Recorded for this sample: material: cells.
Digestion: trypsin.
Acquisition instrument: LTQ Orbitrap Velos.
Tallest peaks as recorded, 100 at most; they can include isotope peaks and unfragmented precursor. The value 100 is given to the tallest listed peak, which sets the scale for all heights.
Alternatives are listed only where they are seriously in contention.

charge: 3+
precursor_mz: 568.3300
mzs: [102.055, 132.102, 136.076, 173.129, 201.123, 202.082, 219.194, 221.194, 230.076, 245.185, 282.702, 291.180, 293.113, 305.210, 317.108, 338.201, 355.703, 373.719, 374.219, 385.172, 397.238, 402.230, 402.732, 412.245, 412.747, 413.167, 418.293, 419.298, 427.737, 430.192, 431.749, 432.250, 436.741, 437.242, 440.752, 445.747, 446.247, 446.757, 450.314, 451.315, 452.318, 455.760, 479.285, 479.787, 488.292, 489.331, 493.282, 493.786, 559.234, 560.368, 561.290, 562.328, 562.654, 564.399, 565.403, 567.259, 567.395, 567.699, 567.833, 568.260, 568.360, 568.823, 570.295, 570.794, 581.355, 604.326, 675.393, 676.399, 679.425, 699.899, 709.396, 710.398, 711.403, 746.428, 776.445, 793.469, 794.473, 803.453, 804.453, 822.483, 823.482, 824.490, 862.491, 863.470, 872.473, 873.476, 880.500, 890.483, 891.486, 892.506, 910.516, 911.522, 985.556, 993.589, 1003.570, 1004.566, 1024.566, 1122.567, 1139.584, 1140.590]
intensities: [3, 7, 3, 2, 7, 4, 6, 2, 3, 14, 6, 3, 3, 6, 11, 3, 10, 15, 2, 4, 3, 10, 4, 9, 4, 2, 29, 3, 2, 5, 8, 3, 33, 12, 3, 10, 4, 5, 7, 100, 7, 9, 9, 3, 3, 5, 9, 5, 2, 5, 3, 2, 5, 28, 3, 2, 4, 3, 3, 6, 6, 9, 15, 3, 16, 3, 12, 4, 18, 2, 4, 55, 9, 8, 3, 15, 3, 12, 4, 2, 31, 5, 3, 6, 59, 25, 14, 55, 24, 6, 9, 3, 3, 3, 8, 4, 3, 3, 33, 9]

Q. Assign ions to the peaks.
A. 451.315 [y1], 564.399 [y2], 282.702 [y2²⁺], 679.425 [y3], 793.469 [y4], 397.238 [y4²⁺], 880.500 [y5], 440.752 [y5²⁺], 993.589 [y6], 418.293 [b1], 581.355 [b2], 710.398 [b3], 823.482 [b4], 910.516 [b5], 1024.566 [b6], 1139.584 [b7], 776.445 [y4-NH3], 862.491 [y5-H2O], 863.470 [y5-NH3], 431.749 [y5-H2O²⁺], 488.292 [y6-H2O²⁺], 892.506 [b5-H2O], 1122.567 [b7-NH3], 562.328 [parent-H2O³⁺], 562.654 [parent-NH3³⁺], 173.129 [internal-LS-CO], 201.123 [internal-LS], 202.082 [internal-SN], 230.076 [internal-ND], 293.113 [internal-YE], 317.108 [internal-SND], 430.192 [internal-LSND], 102.055 [immonium E], 136.076 [immonium Y], 305.210 [whole tag], 419.298 [b1+i], 432.250 [y5-H2O²⁺+i], 452.318 [y1+i], 565.403 [y2+i], 711.403 [b3+i], 794.473 [y4+i], 824.490 [b4+i], 911.522 [b5+i], 1140.590 [b7+i]

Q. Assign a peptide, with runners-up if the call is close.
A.
  [iTRAQ8plex]-LYELSNDIK[iTRAQ8plex] (0.99)